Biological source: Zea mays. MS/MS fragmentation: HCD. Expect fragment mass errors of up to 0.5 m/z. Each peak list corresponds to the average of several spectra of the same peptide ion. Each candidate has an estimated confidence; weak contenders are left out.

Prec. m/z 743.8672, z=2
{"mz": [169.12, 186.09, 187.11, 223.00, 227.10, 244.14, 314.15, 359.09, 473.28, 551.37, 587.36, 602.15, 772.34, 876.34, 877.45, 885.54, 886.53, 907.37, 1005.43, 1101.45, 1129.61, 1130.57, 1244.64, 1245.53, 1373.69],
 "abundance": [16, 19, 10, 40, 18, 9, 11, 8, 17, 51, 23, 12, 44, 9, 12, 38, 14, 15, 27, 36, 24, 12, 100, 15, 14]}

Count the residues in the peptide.
Residue count: 13.

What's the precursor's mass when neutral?
1485.720 Da, calculated as (m/z − 1.00728) × 2.

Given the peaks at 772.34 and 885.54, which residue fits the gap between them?
The distance between the peaks is 113.20, which fits the residue mass of leucine or isoleucine (L/I), 113.08.

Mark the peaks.
y5 587.36
y7 772.34
y8 885.54
y10 1129.61
y11 1244.64
y12 1373.69
b5 602.15
y8 M+1 886.53
y11 M+1 1245.53

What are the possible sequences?
LEDEDIANTEPIK
Estimated probability: 98%

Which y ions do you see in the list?
y5, y7, y8, y10, y11 and y12.

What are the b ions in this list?
b5.